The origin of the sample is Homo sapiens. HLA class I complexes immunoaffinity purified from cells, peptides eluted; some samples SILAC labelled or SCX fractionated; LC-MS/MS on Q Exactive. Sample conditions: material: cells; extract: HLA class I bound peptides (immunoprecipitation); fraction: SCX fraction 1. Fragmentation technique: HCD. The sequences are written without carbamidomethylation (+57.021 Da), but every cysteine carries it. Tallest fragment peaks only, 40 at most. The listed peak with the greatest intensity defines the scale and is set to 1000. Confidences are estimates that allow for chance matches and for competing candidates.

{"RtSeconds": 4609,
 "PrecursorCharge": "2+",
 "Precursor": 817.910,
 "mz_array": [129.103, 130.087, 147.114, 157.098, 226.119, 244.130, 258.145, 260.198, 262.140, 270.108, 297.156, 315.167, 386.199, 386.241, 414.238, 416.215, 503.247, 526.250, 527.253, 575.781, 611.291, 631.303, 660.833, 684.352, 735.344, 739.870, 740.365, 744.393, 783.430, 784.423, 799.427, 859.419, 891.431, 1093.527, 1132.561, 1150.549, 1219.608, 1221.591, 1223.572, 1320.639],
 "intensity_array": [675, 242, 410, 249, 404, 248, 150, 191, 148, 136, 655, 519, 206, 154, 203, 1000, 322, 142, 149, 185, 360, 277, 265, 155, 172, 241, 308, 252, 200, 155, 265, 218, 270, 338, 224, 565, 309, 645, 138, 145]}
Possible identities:
1. GVSAVAGPHDIGASPGDK - firm
Chemical formula: C69H111N21O25 | Monoisotopic mass: 1633.8060 Da | Cleavages seen: 13 of 17 | Measured neutral mass: 1633.805 Da | Order not shown by the fragments: G1-V2, P8-H9, G12-A13, P15-G16
Peaks accounted for: 147.114 y1, 262.140 y2, 416.215 y4, 503.247 y5, 631.303 y7, 744.393 y8, 859.419 y9, 1093.527 y11, 1150.549 y12, 575.781 y12++, 1221.591 y13, 611.291 y13++, 1320.639 y14, 660.833 y14++, 739.870 y16++, 157.098 b2, 244.130 b3, 315.167 b4, 414.238 b5, 891.431 b10, 1132.561 b13, 1219.608 b14, 130.087 y1-NH3, 226.119 b3-H2O, 297.156 b4-H2O, 129.103 a2, 386.241 a5, 258.145 int. VSA, 270.108 int. PGD